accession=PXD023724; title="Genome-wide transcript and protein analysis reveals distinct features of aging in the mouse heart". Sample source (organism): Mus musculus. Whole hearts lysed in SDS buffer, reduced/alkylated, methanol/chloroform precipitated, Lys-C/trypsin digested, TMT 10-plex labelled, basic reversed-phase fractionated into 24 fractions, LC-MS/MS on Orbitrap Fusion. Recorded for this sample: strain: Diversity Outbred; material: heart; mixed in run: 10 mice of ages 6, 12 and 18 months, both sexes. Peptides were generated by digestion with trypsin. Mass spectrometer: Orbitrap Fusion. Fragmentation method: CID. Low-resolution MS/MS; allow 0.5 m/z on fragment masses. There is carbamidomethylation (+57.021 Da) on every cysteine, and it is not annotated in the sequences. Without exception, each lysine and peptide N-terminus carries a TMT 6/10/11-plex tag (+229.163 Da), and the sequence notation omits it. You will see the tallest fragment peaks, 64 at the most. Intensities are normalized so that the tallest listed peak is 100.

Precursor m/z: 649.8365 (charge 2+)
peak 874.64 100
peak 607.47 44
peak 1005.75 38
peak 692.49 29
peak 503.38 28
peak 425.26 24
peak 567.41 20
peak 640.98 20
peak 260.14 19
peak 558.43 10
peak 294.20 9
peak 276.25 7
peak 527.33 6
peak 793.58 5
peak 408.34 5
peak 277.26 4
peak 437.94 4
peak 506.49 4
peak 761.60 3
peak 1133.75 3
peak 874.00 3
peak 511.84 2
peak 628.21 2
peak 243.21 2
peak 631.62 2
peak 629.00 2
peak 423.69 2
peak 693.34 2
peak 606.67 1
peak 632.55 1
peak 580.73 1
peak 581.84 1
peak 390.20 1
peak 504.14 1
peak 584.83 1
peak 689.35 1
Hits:
1. FETPGIMQF (99%)
Modifications: only the fixed ones; Bond coverage: 6 of 8; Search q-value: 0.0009; Taxon: Mus musculus; Peptide ends: one end was not made by the enzyme; Stretches of unproven order: F1-E2, P4-G5
Peak identities:
276.25	y2-H2O
294.20	y2
408.34	y3-NH3
425.26	y3
506.49	b2
607.47	b3
640.98	p-H2O²⁺
692.49	y6
693.34	y6+i
761.60	b5
793.58	y7
874.64	b6
1005.75	b7
1133.75	b8